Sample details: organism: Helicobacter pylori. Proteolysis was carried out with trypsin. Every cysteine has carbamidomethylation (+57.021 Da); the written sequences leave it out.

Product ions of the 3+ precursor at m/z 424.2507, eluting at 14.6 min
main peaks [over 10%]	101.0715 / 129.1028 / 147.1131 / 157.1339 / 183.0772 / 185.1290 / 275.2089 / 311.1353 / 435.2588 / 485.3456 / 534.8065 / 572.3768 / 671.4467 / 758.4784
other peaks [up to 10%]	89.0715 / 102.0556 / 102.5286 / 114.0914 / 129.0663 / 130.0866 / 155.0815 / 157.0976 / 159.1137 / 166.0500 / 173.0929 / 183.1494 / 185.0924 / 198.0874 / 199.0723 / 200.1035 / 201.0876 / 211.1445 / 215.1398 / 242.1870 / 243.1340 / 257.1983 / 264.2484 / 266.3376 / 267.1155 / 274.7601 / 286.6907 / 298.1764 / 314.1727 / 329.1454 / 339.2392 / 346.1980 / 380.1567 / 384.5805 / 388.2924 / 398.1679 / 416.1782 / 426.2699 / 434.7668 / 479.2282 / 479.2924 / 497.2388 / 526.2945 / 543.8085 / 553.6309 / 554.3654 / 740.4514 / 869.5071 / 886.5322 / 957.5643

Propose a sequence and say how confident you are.
AIEAQSVSPLKK, high, 99%

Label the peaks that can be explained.
147.1131: y_1 | 275.2089: y_2 | 388.2924: y_3 | 485.3456: y_4 | 572.3768: y_5 | 286.6907: y_5++ | 671.4467: y_6 | 758.4784: y_7 | 886.5322: y_8 | 957.5643: y_9 | 479.2924: y_9++ | 543.8085: y_10++ | 185.1290: b_2 | 314.1727: b_3 | 129.1028: y_1-H2O | 130.0866: y_1-NH3 | 257.1983: y_2-H2O | 554.3654: y_5-H2O | 869.5071: y_8-NH3 | 434.7668: y_8-H2O++ | 435.2588: y_8-NH3++ | 534.8065: y_10-H2O++ | 157.1339: a_2 | 157.0976: internal SP-CO | 173.0929: internal EA-CO | 183.0772: internal EA-H2O | 183.1494: internal PL-CO | 185.0924: internal SP | 200.1035: internal AQ | 201.0876: internal EA | 211.1445: internal PL | 215.1398: internal IE-CO | 242.1870: internal LK | 243.1340: internal IE | 298.1764: internal SPL | 311.1353: internal EAQ-H2O | 329.1454: internal EAQ | 339.2392: internal PLK | 416.1782: internal EAQS | 426.2699: internal SPLK | 101.0715: immonium Q | 102.0556: immonium E

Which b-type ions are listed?
b2 and b3.